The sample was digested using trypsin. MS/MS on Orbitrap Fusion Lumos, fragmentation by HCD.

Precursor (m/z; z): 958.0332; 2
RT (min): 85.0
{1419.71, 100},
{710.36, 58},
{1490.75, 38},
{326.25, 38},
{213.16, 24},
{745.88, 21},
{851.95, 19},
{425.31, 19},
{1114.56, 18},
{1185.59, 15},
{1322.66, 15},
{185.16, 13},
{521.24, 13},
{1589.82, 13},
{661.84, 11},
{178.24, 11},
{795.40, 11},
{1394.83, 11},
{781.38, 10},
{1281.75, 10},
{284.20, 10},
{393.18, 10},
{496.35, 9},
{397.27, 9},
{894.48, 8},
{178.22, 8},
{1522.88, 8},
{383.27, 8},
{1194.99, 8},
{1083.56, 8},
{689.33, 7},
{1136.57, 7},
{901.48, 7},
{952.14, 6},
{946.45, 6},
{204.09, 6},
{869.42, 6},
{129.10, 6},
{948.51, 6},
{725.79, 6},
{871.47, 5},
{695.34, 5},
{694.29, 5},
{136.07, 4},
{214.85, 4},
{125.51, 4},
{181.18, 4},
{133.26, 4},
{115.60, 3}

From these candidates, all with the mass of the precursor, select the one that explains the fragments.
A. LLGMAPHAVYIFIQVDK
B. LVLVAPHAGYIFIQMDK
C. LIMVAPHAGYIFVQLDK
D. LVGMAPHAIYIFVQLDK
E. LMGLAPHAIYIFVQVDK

Candidate B. Per candidate, the matched b and y ions number 2 for A, 23 for B, 1 for C, 3 for D and 1 for E.

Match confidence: secure, 99%
What each peak is:
| m/z | ion |
|---|---|
| 129.10 | y1-H2O |
| 136.07 | immonium Y |
| 185.16 | a2 |
| 213.16 | b2 |
| 284.20 | int. LVA |
| 326.25 | b3 |
| 383.27 | int. VLVA |
| 393.18 | y3 |
| 425.31 | b4 |
| 496.35 | b5 |
| 521.24 | y4 |
| 661.84 | y11 2+ |
| 710.36 | y12 2+ |
| 745.88 | y13 2+ |
| 781.38 | y6 |
| 795.40 | y14 2+ |
| 851.95 | y15 2+ |
| 894.48 | y7 |
| 901.48 | y16 2+ |
| 1114.56 | y9 |
| 1185.59 | y10 |
| 1281.75 | b12 |
| 1322.66 | y11 |
| 1394.83 | b13 |
| 1419.71 | y12 |
| 1490.75 | y13 |
| 1522.88 | b14 |
| 1589.82 | y14 |